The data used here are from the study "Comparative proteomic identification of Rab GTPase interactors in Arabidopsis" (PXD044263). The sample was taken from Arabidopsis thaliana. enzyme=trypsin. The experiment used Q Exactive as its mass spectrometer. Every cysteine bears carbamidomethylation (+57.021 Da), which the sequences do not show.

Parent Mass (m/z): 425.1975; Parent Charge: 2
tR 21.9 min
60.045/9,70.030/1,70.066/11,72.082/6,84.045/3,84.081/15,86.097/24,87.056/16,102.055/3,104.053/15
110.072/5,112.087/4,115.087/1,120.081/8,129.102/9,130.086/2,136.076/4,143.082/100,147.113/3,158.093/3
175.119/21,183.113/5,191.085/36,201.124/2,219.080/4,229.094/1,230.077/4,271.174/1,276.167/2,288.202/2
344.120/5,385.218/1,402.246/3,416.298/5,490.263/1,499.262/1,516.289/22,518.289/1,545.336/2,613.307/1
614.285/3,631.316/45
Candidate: SMDNNIR (99%)
Modified residues: none; Molecular formula: C32H56N12O13S; Precursor error: -0.7 ppm; Backbone bonds with an ion: 5 of 6
Matched peaks:
60.045/9 [a1],70.030/1 [n/a],70.066/11 [n/a],72.082/6 [n/a],84.045/3 [n/a],84.081/15 [n/a],86.097/24 [imm(L/I)],87.056/16 [imm(N)],102.055/3 [n/a],104.053/15 [imm(M)]
110.072/5 [n/a],112.087/4 [imm(R-NH3)],115.087/1 [n/a],120.081/8 [n/a],129.102/9 [n/a],130.086/2 [n/a],136.076/4 [n/a],143.082/100 [n/a],147.113/3 [n/a],158.093/3 [y1-NH3]
175.119/21 [y1],183.113/5 [n/a],191.085/36 [a2],201.124/2 [n/a],219.080/4 [b2],229.094/1 [internal NN],230.077/4 [internal DN],271.174/1 [y2-NH3],276.167/2 [n/a],288.202/2 [y2]
344.120/5 [internal DNN],385.218/1 [y3-NH3],402.246/3 [y3],416.298/5 [n/a],490.263/1 [n/a],499.262/1 [y4-NH3],516.289/22 [y4],518.289/1 [n/a],545.336/2 [n/a],613.307/1 [y5-H2O]
614.285/3 [y5-NH3],631.316/45 [y5]